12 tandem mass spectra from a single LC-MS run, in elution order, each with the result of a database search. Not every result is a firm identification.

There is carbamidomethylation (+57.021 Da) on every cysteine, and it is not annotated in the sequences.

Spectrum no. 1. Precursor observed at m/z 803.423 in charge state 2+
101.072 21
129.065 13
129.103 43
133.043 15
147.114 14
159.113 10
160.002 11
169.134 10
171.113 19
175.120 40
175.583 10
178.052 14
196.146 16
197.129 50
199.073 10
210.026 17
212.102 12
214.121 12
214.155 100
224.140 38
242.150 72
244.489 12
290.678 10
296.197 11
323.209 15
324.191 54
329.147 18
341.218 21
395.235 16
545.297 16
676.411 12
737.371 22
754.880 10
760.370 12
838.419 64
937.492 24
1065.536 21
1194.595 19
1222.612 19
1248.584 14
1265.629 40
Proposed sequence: QLVAEQVTYQRN(deam)R (0.40) / QLVAEQVTYQ(deam)RNR (0.30) / QLVAEQVTYQR(cit)NR (0.25)
From protein: DNA replication licensing factor MCM2 (MCM2, P49736)
Species: Homo sapiens
Observed mass: 1604.831 Da
Peak annotations, assuming the first: 101.07 -> a1 | 171.11 -> VA internal | 175.12 -> y1 | 214.16 -> a2 | 224.14 -> b2-H2O | 242.15 -> b2 | 323.21 -> b3-H2O | 324.19 -> b3-NH3 | 329.15 -> AEQ internal | 341.22 -> b3 | 395.24 -> b4-NH3 | 737.37 -> y5 | 838.42 -> y6 | 937.49 -> y7 | 1065.54 -> y8 | 1194.60 -> y9 | 1248.58 -> y10-NH3 | 1265.63 -> y10

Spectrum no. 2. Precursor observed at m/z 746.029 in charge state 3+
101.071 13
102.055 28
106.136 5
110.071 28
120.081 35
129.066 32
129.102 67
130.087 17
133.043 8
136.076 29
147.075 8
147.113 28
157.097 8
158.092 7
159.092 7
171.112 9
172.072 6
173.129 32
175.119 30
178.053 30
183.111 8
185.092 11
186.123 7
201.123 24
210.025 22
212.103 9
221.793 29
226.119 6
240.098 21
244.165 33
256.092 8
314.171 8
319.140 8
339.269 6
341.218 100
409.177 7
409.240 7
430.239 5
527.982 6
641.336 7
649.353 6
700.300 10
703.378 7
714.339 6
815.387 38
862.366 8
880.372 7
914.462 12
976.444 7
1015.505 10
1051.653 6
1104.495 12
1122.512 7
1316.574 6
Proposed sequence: EQQDEHILEVTVTDNGSPPK (0.90)
Calculated mass: 2235.0655 Da
From protein: Protocadherin Fat 1 (FAT1, Q14517)
Species: Homo sapiens
Observed mass: 2235.065 Da
Peak annotations: 101.07 -> Q immonium | 102.06 -> a1 | 110.07 -> H immonium | 129.10 -> y1-H2O | 130.09 -> y1-NH3 | 147.11 -> y1 | 157.10 -> SP-CO internal | 171.11 -> y3++ | 172.07 -> NG internal | 173.13 -> VT-CO internal | 183.11 -> VT-H2O internal | 185.09 -> SP internal | 201.12 -> VT internal | 240.10 -> b2-H2O | 244.17 -> y2 | 341.22 -> y3 | 714.34 -> y7 | 815.39 -> y8 | 862.37 -> b7-H2O | 880.37 -> b7 | 914.46 -> y9 | 976.44 -> b8-NH3 | 1015.51 -> y10 | 1104.50 -> b9-H2O | 1122.51 -> b9

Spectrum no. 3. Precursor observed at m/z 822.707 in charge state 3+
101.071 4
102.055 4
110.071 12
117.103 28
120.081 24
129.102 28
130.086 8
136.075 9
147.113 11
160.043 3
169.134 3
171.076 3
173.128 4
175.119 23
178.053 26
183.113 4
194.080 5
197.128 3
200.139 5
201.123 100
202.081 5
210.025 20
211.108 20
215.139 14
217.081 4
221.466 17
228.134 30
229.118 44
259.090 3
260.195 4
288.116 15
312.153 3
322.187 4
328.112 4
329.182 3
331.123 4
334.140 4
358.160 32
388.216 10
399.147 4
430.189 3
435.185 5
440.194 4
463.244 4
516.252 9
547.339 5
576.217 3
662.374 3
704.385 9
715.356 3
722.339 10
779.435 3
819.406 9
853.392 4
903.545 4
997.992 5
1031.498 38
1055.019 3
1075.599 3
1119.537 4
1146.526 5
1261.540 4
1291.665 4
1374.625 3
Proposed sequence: VQTDAFVSN(deam)ELDDPDDLQCKR (0.90)
Calculated mass: 2465.1016 Da
From protein: Translation initiation factor eIF2B subunit delta (EIF2B4, Q9UI10)
Species: Homo sapiens
Observed mass: 2465.099 Da
Peak annotations: 101.07 -> Q immonium | 102.06 -> E immonium | 120.08 -> F immonium | 175.12 -> y1 | 200.14 -> a2 | 211.11 -> b2-NH3 | 228.13 -> b2 | 288.12 -> TDA internal | 312.15 -> b3-NH3 | 328.11 -> DDP internal | 329.18 -> b3 | 334.14 -> DAF internal | 358.16 -> N(deam)EL internal | 435.19 -> TDAF internal | 463.24 -> y3 | 516.25 -> y8++ | 704.39 -> y5 | 819.41 -> y6 | 1031.50 -> y8 | 1146.53 -> y9 | 1261.54 -> y10 | 1374.63 -> y11

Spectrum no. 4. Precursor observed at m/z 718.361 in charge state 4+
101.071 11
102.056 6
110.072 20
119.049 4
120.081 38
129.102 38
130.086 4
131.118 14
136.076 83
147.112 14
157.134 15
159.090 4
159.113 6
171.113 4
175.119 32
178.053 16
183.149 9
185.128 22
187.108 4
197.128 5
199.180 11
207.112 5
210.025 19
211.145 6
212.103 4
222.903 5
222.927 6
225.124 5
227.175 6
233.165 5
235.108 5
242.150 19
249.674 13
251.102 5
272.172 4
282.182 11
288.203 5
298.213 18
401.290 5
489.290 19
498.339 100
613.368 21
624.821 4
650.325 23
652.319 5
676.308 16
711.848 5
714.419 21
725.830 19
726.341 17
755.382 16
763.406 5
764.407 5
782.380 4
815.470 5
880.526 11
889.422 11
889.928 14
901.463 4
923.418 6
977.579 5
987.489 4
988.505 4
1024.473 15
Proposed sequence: IQGSEHLYNDHGVIVDYNTTDPLIR with an M+1 precursor (0.90)
Calculated mass: 2868.4042 Da
From protein: Tensin-3 (TNS3, Q68CZ2)
Species: Homo sapiens
Observed mass: 2869.415 Da (M+1 peak)
Peak annotations: 101.07 -> Q immonium | 102.06 -> E immonium | 110.07 -> H immonium | 136.08 -> Y immonium | 175.12 -> y1 | 183.15 -> PL-CO internal | 199.18 -> LI-CO internal | 211.15 -> PL internal | 225.12 -> b2-NH3 | 227.18 -> LI internal | 242.15 -> b2 | 249.67 -> y4++ | 288.20 -> y2 | 401.29 -> y3 | 498.34 -> y4 | 613.37 -> y5 | 676.31 -> b12++ | 714.42 -> y6 | 725.83 -> b13++ | 782.38 -> b14++ | 815.47 -> y7 | 889.42 -> b16++ | 889.93 -> b16++ isotope | 1024.47 -> b9-H2O

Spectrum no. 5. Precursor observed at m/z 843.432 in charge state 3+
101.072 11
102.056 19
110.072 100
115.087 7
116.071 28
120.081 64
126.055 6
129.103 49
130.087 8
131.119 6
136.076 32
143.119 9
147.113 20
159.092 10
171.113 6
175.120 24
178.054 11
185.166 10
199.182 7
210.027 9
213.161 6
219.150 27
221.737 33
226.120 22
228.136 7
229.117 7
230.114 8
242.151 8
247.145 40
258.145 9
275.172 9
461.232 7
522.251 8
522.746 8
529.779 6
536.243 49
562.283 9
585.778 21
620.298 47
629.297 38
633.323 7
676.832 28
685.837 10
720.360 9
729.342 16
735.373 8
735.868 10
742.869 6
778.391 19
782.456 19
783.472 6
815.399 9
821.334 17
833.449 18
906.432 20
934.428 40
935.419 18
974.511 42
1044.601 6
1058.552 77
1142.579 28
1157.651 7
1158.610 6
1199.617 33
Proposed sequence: RENFCNIHVSLVPQLSATGEQK with an M+1 precursor (0.90)
Calculated mass: 2526.2649 Da
From protein: CTP synthase 2 (CTPS2, Q9NRF8)
Species: Homo sapiens
Observed mass: 2527.274 Da (M+1 peak)
Peak annotations: 101.07 -> Q immonium | 102.06 -> E immonium | 110.07 -> H immonium | 120.08 -> F immonium | 129.10 -> y1-H2O | 130.09 -> y1-NH3 | 147.11 -> y1 | 185.17 -> LV-CO internal | 213.16 -> LV internal | 226.12 -> PQ internal | 228.14 -> NI internal | 230.11 -> ATG internal | 242.15 -> QL internal | 258.15 -> y2-NH3 | 275.17 -> y2 | 461.23 -> y4 | 529.78 -> y10++ | 536.24 -> b8++ | 562.28 -> y5 | 585.78 -> b9++ | 620.30 -> b10-H2O++ | 629.30 -> b10++ | 633.32 -> y6 | 676.83 -> b11-H2O++ | 685.84 -> b11++ | 720.36 -> y7 | 735.37 -> b12++ | 735.87 -> b12++ isotope | 821.33 -> b6 | 833.45 -> y8 | 906.43 -> a7 | 934.43 -> b7 | 974.51 -> b17-H2O++ | 1058.55 -> y10

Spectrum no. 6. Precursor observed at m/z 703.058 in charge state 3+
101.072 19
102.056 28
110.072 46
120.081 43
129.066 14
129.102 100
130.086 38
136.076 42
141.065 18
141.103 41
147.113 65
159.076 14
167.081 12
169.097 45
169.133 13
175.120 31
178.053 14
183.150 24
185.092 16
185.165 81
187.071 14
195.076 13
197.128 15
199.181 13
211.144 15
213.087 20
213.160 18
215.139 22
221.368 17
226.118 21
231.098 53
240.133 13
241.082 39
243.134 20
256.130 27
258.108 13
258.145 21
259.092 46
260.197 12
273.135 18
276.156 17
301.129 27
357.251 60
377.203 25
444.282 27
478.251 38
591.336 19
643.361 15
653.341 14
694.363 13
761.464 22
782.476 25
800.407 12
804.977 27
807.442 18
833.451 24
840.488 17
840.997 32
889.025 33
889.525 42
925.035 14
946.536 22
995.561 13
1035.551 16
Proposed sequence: EEAPASPLRPLYPQISPLK with an M+1 precursor (0.90)
Calculated mass: 2105.1521 Da
From protein: Forkhead box protein K1 (FOXK1, P85037)
Species: Homo sapiens
Observed mass: 2106.152 Da (M+1 peak)
Peak annotations: 101.07 -> Q immonium | 102.06 -> a1 | 129.10 -> y1-H2O | 130.09 -> y1-NH3 | 136.08 -> Y immonium | 147.11 -> y1 | 231.10 -> a2 | 240.13 -> APA internal | 241.08 -> b2-H2O | 256.13 -> PAS internal | 259.09 -> b2 | 260.20 -> y2 | 357.25 -> y3 | 444.28 -> y4 | 761.46 -> y13++ | 782.48 -> y7 | 804.98 -> y14++ | 840.49 -> y15++ | 841.00 -> y15++ isotope | 889.03 -> y16++ | 889.53 -> y16++ isotope

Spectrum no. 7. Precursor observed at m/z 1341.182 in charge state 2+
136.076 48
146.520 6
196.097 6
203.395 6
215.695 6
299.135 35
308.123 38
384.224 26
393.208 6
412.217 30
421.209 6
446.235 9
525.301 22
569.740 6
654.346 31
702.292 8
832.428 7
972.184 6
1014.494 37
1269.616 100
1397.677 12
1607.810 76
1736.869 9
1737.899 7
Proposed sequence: SGYIPSNILEPLQPGTPGTQGQSPSR (0.90)
Calculated mass: 2680.3457 Da
From protein: Epidermal growth factor receptor kinase substrate 8-like protein 3 (EPS8L3, Q8TE67)
Species: Homo sapiens
Observed mass: 2680.349 Da
Peak annotations: 136.08 -> Y immonium | 299.14 -> PSN internal | 308.12 -> b3 | 412.22 -> IPSN internal | 421.21 -> b4 | 446.24 -> y4 | 525.30 -> PSNIL internal | 654.35 -> PSNILE internal | 1014.49 -> y10 | 1269.62 -> y13 | 1397.68 -> y14 | 1607.81 -> y16 | 1736.87 -> y17

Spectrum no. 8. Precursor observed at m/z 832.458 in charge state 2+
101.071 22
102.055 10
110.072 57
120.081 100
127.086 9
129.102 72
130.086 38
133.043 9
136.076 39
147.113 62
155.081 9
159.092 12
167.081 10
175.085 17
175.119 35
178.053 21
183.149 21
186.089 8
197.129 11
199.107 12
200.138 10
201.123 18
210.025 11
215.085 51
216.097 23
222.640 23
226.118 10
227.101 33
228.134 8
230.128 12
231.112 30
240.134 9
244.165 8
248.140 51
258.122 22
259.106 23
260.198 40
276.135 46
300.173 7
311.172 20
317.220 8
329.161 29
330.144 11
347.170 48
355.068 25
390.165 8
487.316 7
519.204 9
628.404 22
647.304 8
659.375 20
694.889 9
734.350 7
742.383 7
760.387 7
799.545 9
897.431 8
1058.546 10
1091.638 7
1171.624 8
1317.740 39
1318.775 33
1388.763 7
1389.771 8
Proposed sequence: QFAPEYEKIANILK (0.99)
Calculated mass: 1662.8981 Da
From protein: Protein disulfide-isomerase A4 (PDIA4, P13667)
Species: Homo sapiens
Observed mass: 1662.901 Da
Peak annotations: 101.07 -> a1 | 102.06 -> E immonium | 120.08 -> F immonium | 129.10 -> y1-H2O | 130.09 -> y1-NH3 | 136.08 -> Y immonium | 147.11 -> y1 | 199.11 -> PE-CO internal | 200.14 -> NI-CO internal | 227.10 -> PE internal | 228.13 -> NI internal | 248.14 -> a2 | 258.12 -> b2-H2O | 259.11 -> b2-NH3 | 260.20 -> y2 | 276.14 -> b2 | 329.16 -> b3-H2O | 330.14 -> b3-NH3 | 347.17 -> b3 | 390.17 -> PEY internal | 487.32 -> y4 | 519.20 -> PEYE internal | 647.30 -> PEYEK internal | 659.38 -> y11++ | 694.89 -> y12++ | 760.39 -> PEYEKI internal | 799.55 -> y7 | 1091.64 -> y9 | 1317.74 -> y11 | 1388.76 -> y12 | 1389.77 -> y12 isotope

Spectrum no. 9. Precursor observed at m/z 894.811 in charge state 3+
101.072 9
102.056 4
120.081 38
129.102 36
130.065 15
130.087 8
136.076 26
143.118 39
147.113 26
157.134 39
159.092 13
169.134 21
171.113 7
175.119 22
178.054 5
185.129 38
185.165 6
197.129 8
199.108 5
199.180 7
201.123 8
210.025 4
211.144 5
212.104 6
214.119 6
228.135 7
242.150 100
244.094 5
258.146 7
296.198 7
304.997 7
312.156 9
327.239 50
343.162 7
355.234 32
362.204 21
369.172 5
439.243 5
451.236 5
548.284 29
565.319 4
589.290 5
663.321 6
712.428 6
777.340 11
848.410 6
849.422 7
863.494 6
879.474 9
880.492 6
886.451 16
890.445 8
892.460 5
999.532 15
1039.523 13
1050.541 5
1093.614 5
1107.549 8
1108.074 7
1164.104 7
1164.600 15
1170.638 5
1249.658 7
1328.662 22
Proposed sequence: LAGIINFQRPKDPNNLLNDWSQK with an M+1 precursor (0.90)
Calculated mass: 2680.4085 Da
From protein: 26S proteasome non-ATPase regulatory subunit 12 (PSMD12, O00232)
Species: Homo sapiens
Observed mass: 2681.411 Da (M+1 peak)
Peak annotations: 101.07 -> Q immonium | 120.08 -> F immonium | 129.10 -> y1-H2O | 130.09 -> y1-NH3 | 143.12 -> GI-CO internal | 147.11 -> y1 | 157.13 -> a2 | 159.09 -> W immonium | 171.11 -> GI internal | 185.13 -> b2 | 212.10 -> PN internal | 228.14 -> IN internal | 242.15 -> b3 | 258.15 -> y2-NH3 | 327.24 -> a4 | 343.16 -> LND internal | 355.23 -> b4 | 362.20 -> y3 | 548.28 -> y4 | 890.45 -> y7 | 1050.54 -> y17++ | 1093.61 -> b10-NH3 | 1107.55 -> y18++ | 1164.10 -> y19++ | 1164.60 -> y19++ isotope | 1328.66 -> y11

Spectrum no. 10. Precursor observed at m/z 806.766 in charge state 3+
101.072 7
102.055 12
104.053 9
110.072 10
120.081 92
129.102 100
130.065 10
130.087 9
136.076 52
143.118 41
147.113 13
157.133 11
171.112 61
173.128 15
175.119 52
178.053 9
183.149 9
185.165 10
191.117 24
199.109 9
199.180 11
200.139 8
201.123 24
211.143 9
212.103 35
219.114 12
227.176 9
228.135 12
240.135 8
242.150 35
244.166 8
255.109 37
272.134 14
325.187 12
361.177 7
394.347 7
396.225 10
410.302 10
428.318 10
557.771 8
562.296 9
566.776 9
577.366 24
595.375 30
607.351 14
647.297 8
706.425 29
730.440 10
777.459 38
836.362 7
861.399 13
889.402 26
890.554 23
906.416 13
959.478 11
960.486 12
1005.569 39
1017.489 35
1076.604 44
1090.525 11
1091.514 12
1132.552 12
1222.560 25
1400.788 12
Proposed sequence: DRPFMGGQKPNLADLAVYGVLR with an M+1 precursor (0.90)
Calculated mass: 2416.2685 Da
From protein: Prostaglandin E synthase 2 (PTGES2, Q9H7Z7)
Species: Homo sapiens
Observed mass: 2417.276 Da (M+1 peak)
Peak annotations: 101.07 -> Q immonium | 104.05 -> M immonium | 120.08 -> F immonium | 136.08 -> Y immonium | 143.12 -> AV-CO internal | 171.11 -> AV internal | 175.12 -> y1 | 200.14 -> NL-CO internal | 212.10 -> PN internal | 228.14 -> NL internal | 255.11 -> b2-NH3 | 272.13 -> b2 | 325.19 -> PNL internal | 396.23 -> PNLA internal | 557.77 -> b10++ | 607.35 -> y5 | 647.30 -> b5 | 706.43 -> y6 | 777.46 -> y7 | 861.40 -> a8 | 889.40 -> b8 | 890.55 -> y8 | 1005.57 -> y9 | 1017.49 -> b9 | 1076.60 -> y10 | 1400.79 -> y13

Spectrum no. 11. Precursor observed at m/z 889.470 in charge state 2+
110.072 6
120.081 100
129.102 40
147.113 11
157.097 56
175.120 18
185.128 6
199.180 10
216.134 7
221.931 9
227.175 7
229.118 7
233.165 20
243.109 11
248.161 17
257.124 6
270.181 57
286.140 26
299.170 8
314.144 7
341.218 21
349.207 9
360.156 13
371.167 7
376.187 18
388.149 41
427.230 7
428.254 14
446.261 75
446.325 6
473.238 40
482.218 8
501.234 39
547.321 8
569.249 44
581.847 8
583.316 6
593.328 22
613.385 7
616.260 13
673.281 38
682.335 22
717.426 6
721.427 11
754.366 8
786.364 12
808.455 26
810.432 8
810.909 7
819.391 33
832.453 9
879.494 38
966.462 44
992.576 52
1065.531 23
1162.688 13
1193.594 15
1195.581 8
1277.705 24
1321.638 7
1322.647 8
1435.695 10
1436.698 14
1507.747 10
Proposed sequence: (pyro)-QEFIDGILASKFPTTK (0.99)
Calculated mass: 1776.9298 Da
From protein: Microtubule-actin cross-linking factor 1, isoforms 6/7 (MACF1, O94854)
Species: Homo sapiens
Observed mass: 1776.925 Da
Peak annotations: 120.08 -> F immonium | 129.10 -> y1-H2O | 147.11 -> y1 | 185.13 -> LA internal | 199.18 -> IL-CO internal | 216.13 -> SK internal | 227.18 -> IL internal | 229.12 -> ID internal | 248.16 -> y2 | 286.14 -> IDG internal | 349.21 -> y3 | 360.16 -> a3 | 376.19 -> FID internal | 388.15 -> b3 | 428.25 -> y4-H2O | 446.26 -> y4 | 473.24 -> a4 | 501.23 -> b4 | 581.85 -> y11++ | 593.33 -> y5 | 616.26 -> b5 | 673.28 -> b6 | 721.43 -> y6 | 786.36 -> b7 | 808.46 -> y7 | 879.49 -> y8 | 992.58 -> y9 | 1162.69 -> y11 | 1277.71 -> y12

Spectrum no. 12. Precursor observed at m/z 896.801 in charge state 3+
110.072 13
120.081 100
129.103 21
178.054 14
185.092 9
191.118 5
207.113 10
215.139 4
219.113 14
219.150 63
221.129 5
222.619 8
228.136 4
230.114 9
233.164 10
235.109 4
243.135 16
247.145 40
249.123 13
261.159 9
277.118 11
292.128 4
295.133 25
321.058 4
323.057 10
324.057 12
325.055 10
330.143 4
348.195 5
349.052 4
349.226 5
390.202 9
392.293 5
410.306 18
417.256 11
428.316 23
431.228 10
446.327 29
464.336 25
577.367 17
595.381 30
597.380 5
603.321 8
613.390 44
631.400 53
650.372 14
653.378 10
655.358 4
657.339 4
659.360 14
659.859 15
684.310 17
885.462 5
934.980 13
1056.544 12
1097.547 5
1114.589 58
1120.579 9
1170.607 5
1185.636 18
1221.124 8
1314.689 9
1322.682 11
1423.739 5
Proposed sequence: VFTTQELVQAFTHAPATLEADRGGK with an M+1 precursor (0.90)
Calculated mass: 2686.3715 Da
From protein: Activator of 90 kDa heat shock protein ATPase homolog 1 (AHSA1, O95433)
Species: Homo sapiens
Observed mass: 2687.381 Da (M+1 peak)
Peak annotations: 110.07 -> H immonium | 120.08 -> F immonium | 129.10 -> y1-H2O | 219.15 -> a2 | 247.15 -> b2 | 261.16 -> y3 | 348.20 -> b3 | 417.26 -> y4 | 431.23 -> b4-H2O | 603.32 -> y6 | 885.46 -> y17++ | 934.98 -> y18++ | 1097.55 -> y11-NH3 | 1114.59 -> y11 | 1170.61 -> y22++ | 1185.64 -> y12 | 1221.12 -> y23++ | 1322.68 -> y13 | 1423.74 -> y14

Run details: Species of origin: Homo sapiens. Conditions of this sample: material: colon tissue; method: LC-MS/MS, Q Exactive HF. Proteins were digested with trypsin. Frag. method: HCD.